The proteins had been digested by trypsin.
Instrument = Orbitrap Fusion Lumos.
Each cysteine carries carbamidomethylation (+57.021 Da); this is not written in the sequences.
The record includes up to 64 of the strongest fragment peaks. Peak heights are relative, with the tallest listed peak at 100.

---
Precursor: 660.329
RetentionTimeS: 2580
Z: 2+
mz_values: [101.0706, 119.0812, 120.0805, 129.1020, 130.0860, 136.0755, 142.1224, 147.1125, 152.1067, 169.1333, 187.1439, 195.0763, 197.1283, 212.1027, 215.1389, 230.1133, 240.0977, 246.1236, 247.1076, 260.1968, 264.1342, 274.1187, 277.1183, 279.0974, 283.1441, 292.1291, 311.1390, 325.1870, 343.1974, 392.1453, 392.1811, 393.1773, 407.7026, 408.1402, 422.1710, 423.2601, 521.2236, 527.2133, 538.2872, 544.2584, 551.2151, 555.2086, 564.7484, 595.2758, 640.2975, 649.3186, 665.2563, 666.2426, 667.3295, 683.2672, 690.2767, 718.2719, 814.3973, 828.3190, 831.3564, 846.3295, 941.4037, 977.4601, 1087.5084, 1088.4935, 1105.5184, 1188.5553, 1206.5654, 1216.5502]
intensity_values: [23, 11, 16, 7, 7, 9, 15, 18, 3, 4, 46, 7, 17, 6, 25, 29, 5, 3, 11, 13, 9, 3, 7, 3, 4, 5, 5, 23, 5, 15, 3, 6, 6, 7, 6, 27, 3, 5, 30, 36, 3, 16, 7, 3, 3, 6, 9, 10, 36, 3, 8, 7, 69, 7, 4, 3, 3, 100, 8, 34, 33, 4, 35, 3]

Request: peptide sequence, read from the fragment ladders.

The precursor ion (m/z 660.329, charge 2+) has a neutral mass of 1318.643 Da.

y ladder, read from the C-terminal end, beginning with water plus a proton (19.018):
y1 147.1125: +128.0947 = K
y2 260.1968: +113.0843 = L/I
y3 423.2601: +163.0633 = Y
y4 538.2872: +115.0271 = D
y5 667.3295: +129.0423 = E
y6 814.3973: +147.0678 = F
y7 977.4601: +163.0628 = Y
y8 1105.5184: +128.0583 = Q
y9 1206.5654: +101.0470 = T
From: last y ion; to: whole peptide (MH+); difference: 113.09 = L/I

Series: b; read from: N-terminus; start: a proton (1.007):
b2 215.1389: +214.1316 = possibly L/I + T (order not shown)
b3 343.1974: +128.0585 = Q

Sequence matched: ITQYFEDYLK (theoretical mass 1318.645 Da). The masses do not tell L from I, so that choice is not read from the ladders.

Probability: 0.99
What each peak is:
- imm(Q), 101.0706
- imm(F), 120.0805
- y1-H2O, 129.1020
- y1-NH3, 130.0860
- imm(Y), 136.0755
- y1, 147.1125
- a2, 187.1439
- b2-H2O, 197.1283
- int(TQ-H2O), 212.1027
- b2, 215.1389
- int(TQ), 230.1133
- y2, 260.1968
- int(QY-CO), 264.1342
- int(FE), 277.1183
- int(DY), 279.0974
- int(YF-CO), 283.1441
- int(QY), 292.1291
- int(YF), 311.1390
- b3-H2O, 325.1870
- b3, 343.1974
- int(FED), 392.1453
- int(DYL), 392.1811
- int(TQY), 393.1773
- y6++, 407.7026
- int(EDY), 408.1402
- y3, 423.2601
- int(EDYL), 521.2236
- y4, 538.2872
- y8-H2O++, 544.2584
- int(YFED), 555.2086
- y9-NH3++, 595.2758
- y5-H2O, 649.3186
- y5, 667.3295
- y6, 814.3973
- y7, 977.4601
- y8-H2O, 1087.5084
- y8-NH3, 1088.4935
- y8, 1105.5184
- y9-H2O, 1188.5553
- y9, 1206.5654